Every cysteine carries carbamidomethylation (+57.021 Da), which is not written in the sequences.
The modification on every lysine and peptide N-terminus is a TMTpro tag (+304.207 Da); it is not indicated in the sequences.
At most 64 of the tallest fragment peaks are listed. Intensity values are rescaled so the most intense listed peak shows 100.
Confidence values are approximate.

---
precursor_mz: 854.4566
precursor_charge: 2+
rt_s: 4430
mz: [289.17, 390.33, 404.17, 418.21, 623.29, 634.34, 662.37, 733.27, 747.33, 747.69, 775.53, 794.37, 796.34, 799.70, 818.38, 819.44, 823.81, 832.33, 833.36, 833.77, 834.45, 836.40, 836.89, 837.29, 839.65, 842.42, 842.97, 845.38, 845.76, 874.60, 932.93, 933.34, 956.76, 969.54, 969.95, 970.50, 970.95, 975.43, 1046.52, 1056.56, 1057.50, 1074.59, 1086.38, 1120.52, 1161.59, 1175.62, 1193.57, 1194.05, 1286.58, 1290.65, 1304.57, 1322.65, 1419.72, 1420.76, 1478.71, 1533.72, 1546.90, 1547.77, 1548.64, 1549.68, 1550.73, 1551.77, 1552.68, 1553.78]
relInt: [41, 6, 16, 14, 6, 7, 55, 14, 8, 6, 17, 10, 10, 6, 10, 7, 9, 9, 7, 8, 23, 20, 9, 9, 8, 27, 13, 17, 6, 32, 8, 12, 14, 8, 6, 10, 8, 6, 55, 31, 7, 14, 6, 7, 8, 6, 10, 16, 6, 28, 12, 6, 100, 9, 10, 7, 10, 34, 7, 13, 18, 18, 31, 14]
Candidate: IEDIVTVTEDGGR (99%)
Chemical formula: C66[13C]7H123N17[15N]2O27 | Precursor mass error: -1.5 ppm | Explained intensity: 54% | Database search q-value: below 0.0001 | Protein: Putative dipeptidase (KY5_6303, A0A291QHY0) | Residues: 357-369 | Taxon: Streptomyces formicae | Measured neutral mass: 1706.899 Da | Order not fixed by the main ion series: none
Marked peaks:
1419.72	b10
1046.52	y10
662.37	b3
289.17	y3
874.60	b5
1056.56	b7-H2O
1290.65	y12
834.45	y8
775.53	b4
845.38	p-H2O^2+
404.17	y4
1074.59	b7
733.27	y7
418.21	b1
933.34	y9
1420.76	b10 13C
1161.59	y11
747.33	a4
1057.50	b7-H2O 13C
1533.72	b12
975.43	b6
390.33	a1
1175.62	b8
1286.58	b9-H2O

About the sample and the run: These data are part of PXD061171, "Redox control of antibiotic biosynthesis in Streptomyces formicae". Species sampled: Streptomyces formicae. Sample conditions: material: whole-cell biomass; medium: SFM agar; time: 5 days growth. The protease here was trypsin. MS instrument: Orbitrap Eclipse | fragmentation: CID. Fragment tolerance: 0.5 m/z.